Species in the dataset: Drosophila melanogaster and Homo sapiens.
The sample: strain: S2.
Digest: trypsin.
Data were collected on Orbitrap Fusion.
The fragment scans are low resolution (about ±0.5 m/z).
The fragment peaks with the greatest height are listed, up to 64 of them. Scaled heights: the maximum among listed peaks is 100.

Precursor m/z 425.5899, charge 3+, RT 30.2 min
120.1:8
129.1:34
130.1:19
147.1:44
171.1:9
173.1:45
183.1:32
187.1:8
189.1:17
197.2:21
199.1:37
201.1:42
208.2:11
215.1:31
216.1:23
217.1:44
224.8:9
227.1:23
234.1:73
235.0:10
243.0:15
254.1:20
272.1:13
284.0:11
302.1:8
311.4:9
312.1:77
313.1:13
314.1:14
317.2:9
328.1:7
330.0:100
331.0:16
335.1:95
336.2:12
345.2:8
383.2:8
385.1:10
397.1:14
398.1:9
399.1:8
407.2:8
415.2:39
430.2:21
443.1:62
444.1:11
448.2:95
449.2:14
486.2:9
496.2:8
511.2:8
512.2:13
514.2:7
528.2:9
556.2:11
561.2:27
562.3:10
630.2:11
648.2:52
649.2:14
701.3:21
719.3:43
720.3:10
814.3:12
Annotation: 147.1: y_1, 234.1: y_2, 335.1: y_3, 448.2: y_4, 561.2: y_5, 648.2: y_6, 719.3: y_7, 201.1: b_2, 330.0: b_3, 443.1: b_4, 556.2: b_5, 314.1: b_6++, 430.2: y_4-H2O, 312.1: b_3-H2O, 512.2: b_10-H2O++, 173.1: a_2, 302.1: a_3, 528.2: a_5, 444.1: b_4 isotope, 449.2: y_4 isotope, 562.3: y_5 isotope, 649.2: y_6 isotope, 720.3: y_7 isotope
Best match: LSEIIASLLTSK
How sure: 99%
Mods: none
Calculated mass: 1273.7493 Da
Matched intensity: 58%
Backbone bonds with an ion: 10 of 11
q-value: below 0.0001
Species: Drosophila melanogaster
Residues the ladder does not order: L1-S2